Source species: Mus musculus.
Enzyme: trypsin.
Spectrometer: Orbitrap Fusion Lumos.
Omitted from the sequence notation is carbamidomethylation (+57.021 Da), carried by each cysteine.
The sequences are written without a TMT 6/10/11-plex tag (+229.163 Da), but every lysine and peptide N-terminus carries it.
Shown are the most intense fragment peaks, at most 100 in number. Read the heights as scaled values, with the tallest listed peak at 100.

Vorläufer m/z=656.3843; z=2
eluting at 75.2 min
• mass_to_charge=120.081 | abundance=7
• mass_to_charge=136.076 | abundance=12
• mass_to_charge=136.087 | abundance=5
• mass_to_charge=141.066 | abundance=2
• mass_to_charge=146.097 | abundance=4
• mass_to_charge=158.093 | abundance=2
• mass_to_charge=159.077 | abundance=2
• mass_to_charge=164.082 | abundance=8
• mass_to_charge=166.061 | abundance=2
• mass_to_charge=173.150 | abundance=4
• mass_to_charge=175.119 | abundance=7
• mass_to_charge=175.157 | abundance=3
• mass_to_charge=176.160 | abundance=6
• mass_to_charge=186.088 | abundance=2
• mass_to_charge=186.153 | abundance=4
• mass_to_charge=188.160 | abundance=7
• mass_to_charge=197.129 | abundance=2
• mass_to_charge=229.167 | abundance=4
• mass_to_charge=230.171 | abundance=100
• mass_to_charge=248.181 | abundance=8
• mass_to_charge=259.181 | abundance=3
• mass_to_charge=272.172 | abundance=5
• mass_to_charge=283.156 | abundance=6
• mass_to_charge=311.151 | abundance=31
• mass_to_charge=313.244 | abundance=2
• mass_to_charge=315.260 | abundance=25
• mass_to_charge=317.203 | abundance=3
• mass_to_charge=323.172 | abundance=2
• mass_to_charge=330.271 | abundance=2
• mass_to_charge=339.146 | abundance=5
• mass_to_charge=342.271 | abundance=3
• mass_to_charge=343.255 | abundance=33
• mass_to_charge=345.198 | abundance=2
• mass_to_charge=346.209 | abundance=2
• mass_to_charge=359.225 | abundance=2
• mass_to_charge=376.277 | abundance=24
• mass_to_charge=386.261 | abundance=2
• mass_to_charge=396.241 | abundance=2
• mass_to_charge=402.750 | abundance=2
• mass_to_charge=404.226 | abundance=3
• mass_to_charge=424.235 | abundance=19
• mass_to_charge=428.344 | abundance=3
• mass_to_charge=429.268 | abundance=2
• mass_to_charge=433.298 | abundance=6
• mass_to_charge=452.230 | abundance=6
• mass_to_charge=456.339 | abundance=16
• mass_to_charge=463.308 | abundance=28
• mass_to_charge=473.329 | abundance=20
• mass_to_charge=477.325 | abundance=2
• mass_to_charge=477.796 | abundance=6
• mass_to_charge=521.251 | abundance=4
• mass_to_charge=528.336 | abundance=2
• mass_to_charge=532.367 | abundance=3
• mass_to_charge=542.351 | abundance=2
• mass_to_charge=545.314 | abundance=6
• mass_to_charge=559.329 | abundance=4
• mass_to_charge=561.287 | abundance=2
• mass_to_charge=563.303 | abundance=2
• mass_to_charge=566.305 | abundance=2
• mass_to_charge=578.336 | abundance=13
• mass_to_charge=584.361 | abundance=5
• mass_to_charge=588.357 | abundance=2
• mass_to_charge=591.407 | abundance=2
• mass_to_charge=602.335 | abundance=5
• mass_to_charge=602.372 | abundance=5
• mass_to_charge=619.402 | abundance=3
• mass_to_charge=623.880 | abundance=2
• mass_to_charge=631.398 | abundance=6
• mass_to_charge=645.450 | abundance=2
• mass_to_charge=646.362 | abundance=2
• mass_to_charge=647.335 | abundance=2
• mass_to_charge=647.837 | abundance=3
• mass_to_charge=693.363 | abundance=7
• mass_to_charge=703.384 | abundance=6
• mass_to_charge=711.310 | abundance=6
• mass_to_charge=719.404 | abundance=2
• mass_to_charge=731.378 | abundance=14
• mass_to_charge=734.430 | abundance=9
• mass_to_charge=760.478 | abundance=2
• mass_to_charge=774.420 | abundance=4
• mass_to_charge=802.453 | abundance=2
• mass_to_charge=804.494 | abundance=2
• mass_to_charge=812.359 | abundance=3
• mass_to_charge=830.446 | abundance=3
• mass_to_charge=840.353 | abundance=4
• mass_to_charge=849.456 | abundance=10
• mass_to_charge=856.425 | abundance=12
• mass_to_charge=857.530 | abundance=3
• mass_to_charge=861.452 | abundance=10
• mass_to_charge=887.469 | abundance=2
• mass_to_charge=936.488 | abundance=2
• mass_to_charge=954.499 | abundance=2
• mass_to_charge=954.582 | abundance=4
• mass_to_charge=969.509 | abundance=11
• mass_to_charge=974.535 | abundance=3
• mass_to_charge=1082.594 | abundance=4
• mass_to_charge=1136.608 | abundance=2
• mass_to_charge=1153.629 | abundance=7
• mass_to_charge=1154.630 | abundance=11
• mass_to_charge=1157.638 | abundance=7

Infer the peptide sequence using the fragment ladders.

The 2+ precursor ion, m/z 656.3843, has neutral mass 1310.754 Da.

y ions: C-terminus first, starting mass water plus a proton (19.018):
y1 376.277: +357.259 = K(+229.16)
y2 463.308: +87.031 = S
y3 578.336: +115.028 = D
y4 693.363: +115.027 = D
y5 856.425: +163.062 = Y
y6 969.509: +113.084 = L/I
From the end of the y ladder to the whole peptide (MH+): 342.25 = L/I with the terminal +229.16

b series | from N-terminus | start H+ (1.007):
b1 343.255: +342.248 = L/I with the terminal +229.16
b2 456.339: +113.084 = L/I
b3 619.402: +163.063 = Y
b4 734.430: +115.028 = D
b5 849.456: +115.026 = D
b6 936.488: +87.032 = S
Final b -> MH+ less water: 357.26 = K(+229.16)

The peptide assignment is IIYDDSK, for which the calculated mass is 1310.749 Da. Note that the steps do not separate L from I.

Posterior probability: 0.99
Identified fragments: {"y(1)+": 376.28, "y(2)+": 463.31, "y(3)+": 578.34, "y(4)+": 693.36, "y(5)+": 856.43, "y(6)+": 969.51, "b(1)+": 343.26, "b(2)+": 456.34, "b(3)+": 619.40, "b(4)+": 734.43, "b(5)+": 849.46, "b(6)+": 936.49, "a(1)+": 315.26, "a(2)+": 428.34, "a(3)+": 591.41, "imm(Y)": 136.08, "tag ion": 230.17}